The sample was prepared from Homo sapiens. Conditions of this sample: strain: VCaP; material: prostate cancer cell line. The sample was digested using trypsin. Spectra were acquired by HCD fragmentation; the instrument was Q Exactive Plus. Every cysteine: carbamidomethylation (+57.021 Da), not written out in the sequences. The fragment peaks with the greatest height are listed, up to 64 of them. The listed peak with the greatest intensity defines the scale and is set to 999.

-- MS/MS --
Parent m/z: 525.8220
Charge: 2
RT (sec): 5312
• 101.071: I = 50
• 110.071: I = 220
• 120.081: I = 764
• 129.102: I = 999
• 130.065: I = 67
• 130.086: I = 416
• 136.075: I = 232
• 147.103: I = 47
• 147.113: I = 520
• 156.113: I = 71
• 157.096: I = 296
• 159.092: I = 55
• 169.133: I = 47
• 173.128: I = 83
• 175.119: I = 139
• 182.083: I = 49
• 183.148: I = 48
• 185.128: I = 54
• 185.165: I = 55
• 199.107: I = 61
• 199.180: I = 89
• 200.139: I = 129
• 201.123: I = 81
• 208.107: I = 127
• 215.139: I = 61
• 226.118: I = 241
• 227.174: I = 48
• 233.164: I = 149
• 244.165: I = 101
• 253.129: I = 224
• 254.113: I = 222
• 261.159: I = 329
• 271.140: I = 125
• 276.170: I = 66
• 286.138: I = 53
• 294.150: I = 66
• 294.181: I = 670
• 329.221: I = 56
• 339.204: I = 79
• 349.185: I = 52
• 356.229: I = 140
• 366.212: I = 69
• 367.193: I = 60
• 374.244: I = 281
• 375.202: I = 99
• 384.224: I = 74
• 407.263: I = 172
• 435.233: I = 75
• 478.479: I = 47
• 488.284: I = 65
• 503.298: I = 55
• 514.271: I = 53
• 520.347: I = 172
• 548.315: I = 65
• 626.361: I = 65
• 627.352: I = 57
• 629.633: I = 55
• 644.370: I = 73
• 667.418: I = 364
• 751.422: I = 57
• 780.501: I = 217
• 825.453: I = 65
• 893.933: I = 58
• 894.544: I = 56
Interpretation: [+27.9949]-KNIFLLFK (0.90)
Mods: formylation on the N-terminus | Formula: C53H83N11O11 | Theoretical neutral mass: 1049.6274 Da | Mass error: +2.0 ppm | Protein: Double-stranded RNA-specific adenosine deaminase (ADAR, P55265) | Residues the ladder does not order: none
What each peak is: 120.081 is imm F, 129.102 is a1, 130.086 is y1-17, 147.113 is y1, 157.096 is b1, 199.180 is int. LL-28, 227.174 is int. LL, 233.164 is int. IF-28, 253.129 is b2-18, 254.113 is b2-17, 261.159 is int. IF, 271.140 is b2, 276.170 is y2-18, 294.181 is y2, 356.229 is a3, 366.212 is b3-18, 367.193 is b3-17, 374.244 is int. IFL, 375.202 is int. NIF, 384.224 is b3, 407.263 is y3, 488.284 is int. NIFL, 514.271 is b4-17, 520.347 is y4, 626.361 is b5-18, 627.352 is b5-17, 644.370 is b5, 667.418 is y5, 780.501 is y6, 894.544 is y7